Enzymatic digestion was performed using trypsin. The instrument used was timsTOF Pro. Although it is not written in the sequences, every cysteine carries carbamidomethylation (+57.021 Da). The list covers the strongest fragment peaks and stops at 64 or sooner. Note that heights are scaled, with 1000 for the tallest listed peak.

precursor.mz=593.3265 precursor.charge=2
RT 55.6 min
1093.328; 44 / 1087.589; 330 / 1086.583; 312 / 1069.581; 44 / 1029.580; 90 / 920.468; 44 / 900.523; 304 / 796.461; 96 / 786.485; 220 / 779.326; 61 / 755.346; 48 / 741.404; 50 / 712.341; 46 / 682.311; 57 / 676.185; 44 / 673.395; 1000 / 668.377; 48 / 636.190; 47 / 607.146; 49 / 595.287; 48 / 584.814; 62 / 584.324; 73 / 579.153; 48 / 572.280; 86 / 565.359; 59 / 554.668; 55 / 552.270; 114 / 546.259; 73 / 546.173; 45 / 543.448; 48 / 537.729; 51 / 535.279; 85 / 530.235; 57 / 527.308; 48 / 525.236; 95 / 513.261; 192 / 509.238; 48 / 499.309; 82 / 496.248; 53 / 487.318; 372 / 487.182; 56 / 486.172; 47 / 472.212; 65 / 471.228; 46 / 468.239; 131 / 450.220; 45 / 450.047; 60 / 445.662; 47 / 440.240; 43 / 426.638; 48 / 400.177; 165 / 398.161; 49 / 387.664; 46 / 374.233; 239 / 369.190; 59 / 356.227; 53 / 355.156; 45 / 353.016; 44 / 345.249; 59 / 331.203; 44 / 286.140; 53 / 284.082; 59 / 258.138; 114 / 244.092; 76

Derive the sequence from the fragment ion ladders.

Precursor record: m/z 593.3265 | charge 2+ | neutral mass 1184.638 Da.

Reading the y ions from the C-terminus, with water plus a proton (19.018) as the start:
y(n) 374.233: +355.215 = a gap (residues unknown)
y(n) 487.318: +113.085 = L/I
y(n) 673.395: +186.077 = W
y(n) 786.485: +113.090 = L/I
y(n) 900.523: +114.038 = N
y(n) 1029.580: +129.057 = E
y(n) 1086.583: +57.003 = G
Step from the last y ion to MH+: 99.06 = V

b ladder from the N-terminus, baseline proton = 1.007:
b(n) 286.140: +285.133 = a gap that fits E + R, or V + W (order open)
b(n) 400.177: +114.037 = N
b(n) 513.261: +113.084 = L/I

Combined: VGENLWL<355.215>. These steps give only the mass of each gap. Leu and Ile weigh the same, so both are written L.

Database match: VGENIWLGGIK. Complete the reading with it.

Gap 355.215 -> GGIK (355.222)
The whole peptide comes to 1184.655 Da, against 1184.638 measured.

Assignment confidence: 99%
Fragment ions: 374.233 y4+, 487.318 y5+, 673.395 y6+, 786.485 y7+, 900.523 y8+, 1029.580 y9+, 1086.583 y10+, 286.140 b3+, 400.177 b4+, 513.261 b5+, 356.227 y4-H2O+, 535.279 y10-NH3++, 682.311 b6-NH3+, 258.138 a3+, 584.324 p-H2O++, 584.814 p-NH3++, 244.092 int(EN), 1087.589 y10+ M+1